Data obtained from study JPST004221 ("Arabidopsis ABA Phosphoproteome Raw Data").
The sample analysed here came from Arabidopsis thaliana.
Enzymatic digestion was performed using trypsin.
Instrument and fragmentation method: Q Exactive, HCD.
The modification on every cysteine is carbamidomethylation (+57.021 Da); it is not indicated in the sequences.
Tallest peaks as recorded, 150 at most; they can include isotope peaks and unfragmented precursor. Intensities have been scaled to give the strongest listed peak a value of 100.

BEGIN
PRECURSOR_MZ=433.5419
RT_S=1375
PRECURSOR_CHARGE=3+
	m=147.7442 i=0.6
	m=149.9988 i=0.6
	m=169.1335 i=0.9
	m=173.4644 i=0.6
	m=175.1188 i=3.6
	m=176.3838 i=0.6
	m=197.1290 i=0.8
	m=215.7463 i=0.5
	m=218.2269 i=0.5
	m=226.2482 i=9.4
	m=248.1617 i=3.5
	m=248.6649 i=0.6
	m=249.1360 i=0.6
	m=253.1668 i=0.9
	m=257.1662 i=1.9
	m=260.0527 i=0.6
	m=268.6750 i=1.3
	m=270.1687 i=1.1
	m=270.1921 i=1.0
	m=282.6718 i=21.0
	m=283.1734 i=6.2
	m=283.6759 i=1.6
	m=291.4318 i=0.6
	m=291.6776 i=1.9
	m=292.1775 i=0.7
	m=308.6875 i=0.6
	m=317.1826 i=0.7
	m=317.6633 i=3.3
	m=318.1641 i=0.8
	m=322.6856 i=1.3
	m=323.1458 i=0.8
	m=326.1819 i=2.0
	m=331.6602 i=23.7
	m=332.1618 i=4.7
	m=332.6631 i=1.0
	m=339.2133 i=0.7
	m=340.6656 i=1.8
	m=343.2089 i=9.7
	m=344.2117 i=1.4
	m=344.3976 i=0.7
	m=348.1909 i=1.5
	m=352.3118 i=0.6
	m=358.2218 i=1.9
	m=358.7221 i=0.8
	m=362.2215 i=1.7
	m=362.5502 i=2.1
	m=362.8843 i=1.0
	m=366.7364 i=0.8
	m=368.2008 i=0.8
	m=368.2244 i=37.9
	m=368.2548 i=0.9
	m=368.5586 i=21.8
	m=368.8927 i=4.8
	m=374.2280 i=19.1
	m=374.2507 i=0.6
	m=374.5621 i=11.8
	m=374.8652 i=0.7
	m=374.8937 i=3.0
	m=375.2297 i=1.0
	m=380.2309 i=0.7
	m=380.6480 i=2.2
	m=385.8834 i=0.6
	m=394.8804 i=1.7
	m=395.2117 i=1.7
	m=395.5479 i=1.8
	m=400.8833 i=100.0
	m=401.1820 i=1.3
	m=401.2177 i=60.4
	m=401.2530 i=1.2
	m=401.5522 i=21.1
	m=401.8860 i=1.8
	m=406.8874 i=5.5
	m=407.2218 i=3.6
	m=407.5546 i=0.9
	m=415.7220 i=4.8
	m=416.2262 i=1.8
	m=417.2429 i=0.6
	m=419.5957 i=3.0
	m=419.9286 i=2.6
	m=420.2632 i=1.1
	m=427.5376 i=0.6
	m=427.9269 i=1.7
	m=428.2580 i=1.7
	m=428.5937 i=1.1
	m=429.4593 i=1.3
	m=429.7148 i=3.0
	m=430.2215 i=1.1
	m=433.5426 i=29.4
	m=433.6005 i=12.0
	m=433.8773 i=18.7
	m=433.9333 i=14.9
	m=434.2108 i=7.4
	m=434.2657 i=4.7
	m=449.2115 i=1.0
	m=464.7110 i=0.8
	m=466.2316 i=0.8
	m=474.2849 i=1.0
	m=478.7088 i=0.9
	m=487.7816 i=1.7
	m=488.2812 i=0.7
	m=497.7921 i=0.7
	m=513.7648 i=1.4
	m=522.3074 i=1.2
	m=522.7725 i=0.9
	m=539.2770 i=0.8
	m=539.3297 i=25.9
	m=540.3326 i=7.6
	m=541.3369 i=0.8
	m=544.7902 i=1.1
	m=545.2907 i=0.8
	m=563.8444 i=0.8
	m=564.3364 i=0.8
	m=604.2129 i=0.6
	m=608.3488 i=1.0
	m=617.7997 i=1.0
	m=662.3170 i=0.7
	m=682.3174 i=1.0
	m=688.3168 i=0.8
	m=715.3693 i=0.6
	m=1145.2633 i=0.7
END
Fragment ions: 175.1188 -> y(1) +R, 343.2089 -> y(3) +PA, 539.3297 -> y(5) +PV, 270.1687 -> y(5)^2, 270.1921 -> b(2) +RI, 380.6480 -> b(5)^2 +S[Phospho]RS[Phospho], 478.7088 -> b(7)^2 +PV, 326.1819 -> y(3)-NH3, 522.3074 -> y(5)-NH3, 608.3488 -> y(6)-H3PO4, 688.3168 -> y(6)-H2O, 466.2316 -> y(8)-H3PO4^2, 522.7725 -> y(9)-H3PO4^2, 253.1668 -> b(2)-NH3, 339.2133 -> b(3)-H3PO4, 248.1617 -> b(4)-H3PO4^2, 662.3170 -> b(5)-H3PO4, 331.6602 -> b(5)-H3PO4^2, 513.7648 -> b(9)-H3PO4^2, 400.8833 -> prec-H3PO4^3, 427.5376 -> prec-H2O^3, 433.5426 -> prec^3, 169.1335 -> internal-PV-CO, 197.1290 -> internal-PV, 248.6649 -> b(4)-H3PO4^2 iso1, 332.1618 -> b(5)-H3PO4^2 iso1, 332.6631 -> b(5)-H3PO4^2 iso2, 344.2117 -> y(3) iso1, 401.2177 -> prec-H3PO4^3 iso1, 401.5522 -> prec-H3PO4^3 iso2, 401.8860 -> prec-H3PO4^3 iso3, 433.8773 -> prec^3 iso1, 434.2108 -> prec^3 iso2, 540.3326 -> y(5) iso1, 541.3369 -> y(5) iso2
First choice: RIS[Phospho]RS[Phospho]PVPAR - 0.98
Mods: phosphorylation on S3 and phosphorylation on S5
Calculated monoisotopic mass: 1297.6057 Da
Bond coverage: 4 of 9
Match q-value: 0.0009
Precursor neutral mass: 1297.604 Da
Order not fixed by the main ion series: R1-I2, S3-S5, P6-V7, P8-A9